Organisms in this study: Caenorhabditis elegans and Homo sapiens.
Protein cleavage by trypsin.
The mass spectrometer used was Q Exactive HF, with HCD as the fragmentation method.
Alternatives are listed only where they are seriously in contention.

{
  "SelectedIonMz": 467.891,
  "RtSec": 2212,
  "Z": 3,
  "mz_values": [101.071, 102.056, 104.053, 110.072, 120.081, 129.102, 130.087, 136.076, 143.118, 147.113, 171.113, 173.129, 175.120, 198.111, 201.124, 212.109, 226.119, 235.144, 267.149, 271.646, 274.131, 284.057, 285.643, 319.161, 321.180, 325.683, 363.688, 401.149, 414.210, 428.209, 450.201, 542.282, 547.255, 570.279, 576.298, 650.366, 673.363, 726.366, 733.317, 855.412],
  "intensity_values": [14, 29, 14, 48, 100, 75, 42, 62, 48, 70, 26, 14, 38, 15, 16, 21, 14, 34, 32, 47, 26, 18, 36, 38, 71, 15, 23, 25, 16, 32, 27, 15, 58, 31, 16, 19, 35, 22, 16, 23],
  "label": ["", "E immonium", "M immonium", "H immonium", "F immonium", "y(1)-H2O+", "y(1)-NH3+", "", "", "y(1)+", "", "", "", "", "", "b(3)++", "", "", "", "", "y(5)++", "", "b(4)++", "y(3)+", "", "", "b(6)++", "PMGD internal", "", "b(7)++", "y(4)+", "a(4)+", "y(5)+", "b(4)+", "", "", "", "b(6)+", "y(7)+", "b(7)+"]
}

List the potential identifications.
HREFVGEPMGDK
Confidence in the match: secure